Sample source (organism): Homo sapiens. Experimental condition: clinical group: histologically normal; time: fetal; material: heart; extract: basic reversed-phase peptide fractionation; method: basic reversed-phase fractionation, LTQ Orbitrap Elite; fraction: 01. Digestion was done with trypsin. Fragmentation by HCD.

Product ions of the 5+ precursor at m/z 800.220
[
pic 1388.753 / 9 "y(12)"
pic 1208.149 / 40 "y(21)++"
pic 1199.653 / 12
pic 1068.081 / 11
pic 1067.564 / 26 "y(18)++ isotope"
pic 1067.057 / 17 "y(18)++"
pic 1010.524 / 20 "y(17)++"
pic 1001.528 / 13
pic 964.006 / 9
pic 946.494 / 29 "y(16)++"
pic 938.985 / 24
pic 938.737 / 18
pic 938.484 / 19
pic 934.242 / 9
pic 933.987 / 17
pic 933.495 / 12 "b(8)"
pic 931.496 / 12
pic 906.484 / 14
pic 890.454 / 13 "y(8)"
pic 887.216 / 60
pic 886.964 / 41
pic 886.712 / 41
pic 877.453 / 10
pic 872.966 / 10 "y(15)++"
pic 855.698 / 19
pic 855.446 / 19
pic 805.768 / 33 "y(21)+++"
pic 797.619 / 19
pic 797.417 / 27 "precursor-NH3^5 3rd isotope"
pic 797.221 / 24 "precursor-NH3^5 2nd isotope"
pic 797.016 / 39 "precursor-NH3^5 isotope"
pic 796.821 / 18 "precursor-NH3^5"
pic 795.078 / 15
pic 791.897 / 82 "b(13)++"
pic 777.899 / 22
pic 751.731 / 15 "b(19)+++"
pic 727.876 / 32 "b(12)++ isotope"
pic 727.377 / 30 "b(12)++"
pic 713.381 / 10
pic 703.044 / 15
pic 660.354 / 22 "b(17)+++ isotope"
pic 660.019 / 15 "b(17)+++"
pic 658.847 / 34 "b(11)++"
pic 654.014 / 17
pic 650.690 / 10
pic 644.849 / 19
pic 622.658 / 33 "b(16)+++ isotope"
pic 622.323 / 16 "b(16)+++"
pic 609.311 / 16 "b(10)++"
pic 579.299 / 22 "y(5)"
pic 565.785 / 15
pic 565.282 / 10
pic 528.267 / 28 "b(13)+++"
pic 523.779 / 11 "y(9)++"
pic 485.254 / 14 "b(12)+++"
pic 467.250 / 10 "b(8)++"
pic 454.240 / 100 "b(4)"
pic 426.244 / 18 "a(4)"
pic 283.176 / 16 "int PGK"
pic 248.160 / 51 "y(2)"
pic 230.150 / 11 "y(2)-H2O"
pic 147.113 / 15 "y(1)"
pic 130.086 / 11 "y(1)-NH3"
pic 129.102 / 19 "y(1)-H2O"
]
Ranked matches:
1. RAPEPRPEFHVHEPGKLQFEVQKVDRPVDTTETK (probable, 90%)
Elemental formula: C177H278N52O54
Observed mass: 3996.064 Da
Residues whose order the peaks leave open: R1-E4, P5-E8, F9-H10, P14-K16, E20-Q22, K23-D25, P27-D29, T30-E32